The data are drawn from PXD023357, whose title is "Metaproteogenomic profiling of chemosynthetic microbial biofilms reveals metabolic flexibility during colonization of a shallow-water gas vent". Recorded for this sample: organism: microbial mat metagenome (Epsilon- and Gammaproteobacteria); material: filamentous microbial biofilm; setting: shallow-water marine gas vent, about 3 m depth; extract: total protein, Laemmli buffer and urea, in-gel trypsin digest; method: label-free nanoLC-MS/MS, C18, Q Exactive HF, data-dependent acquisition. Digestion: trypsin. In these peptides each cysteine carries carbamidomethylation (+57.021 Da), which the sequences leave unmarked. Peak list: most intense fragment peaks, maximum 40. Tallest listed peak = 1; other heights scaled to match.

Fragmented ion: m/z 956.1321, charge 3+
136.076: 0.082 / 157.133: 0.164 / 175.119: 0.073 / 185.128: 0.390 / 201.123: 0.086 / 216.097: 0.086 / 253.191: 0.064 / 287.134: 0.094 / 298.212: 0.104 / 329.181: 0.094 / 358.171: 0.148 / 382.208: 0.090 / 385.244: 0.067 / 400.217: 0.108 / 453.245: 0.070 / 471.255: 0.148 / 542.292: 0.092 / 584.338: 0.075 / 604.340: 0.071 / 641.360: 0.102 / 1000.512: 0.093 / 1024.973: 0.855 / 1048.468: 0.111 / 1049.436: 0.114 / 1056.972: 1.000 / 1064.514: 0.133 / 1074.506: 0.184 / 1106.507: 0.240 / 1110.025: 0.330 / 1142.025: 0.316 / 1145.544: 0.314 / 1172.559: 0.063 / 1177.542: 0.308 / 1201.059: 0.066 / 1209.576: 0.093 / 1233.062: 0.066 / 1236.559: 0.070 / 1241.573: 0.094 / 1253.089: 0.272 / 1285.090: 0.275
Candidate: LAISQAAVPFIYGNYGDQNAM[+15.9949]ASGITR with a sodium ion in place of a proton (+21.982 Da) (unlocalised) - 35% or LAISQAAVPFIYGNYGDQNAM[+15.9949]ASGLTR plus a sodium ion in place of a proton (+21.982 Da), site not determined - 5% or something else - 60%
Mass alone cannot separate the I and L versions.
Peak assignments, assuming the first:
136.08,Y immonium
157.13,a2
175.12,y1
185.13,b2
201.12,int IS
216.10,int SQ
287.13,int SQA
298.21,b3
329.18,int ISQ
358.17,int SQAA
385.24,b4
400.22,int AISQ
584.34,b6
604.34,y6
1000.51,y10-CH4SO
1024.97,y19-CH4SO^2
1048.47,y19-NH3^2
1056.97,y19^2
1064.51,y10
1074.51,y20-CH4SO^2
1106.51,y20^2
1110.03,y21-CH4SO^2
1142.03,y21^2
1145.54,y22-CH4SO^2
1177.54,y22^2
1209.58,y23-CH4SO^2
1233.06,y23-NH3^2
1241.57,y23^2
1253.09,y24-CH4SO^2
1285.09,y24^2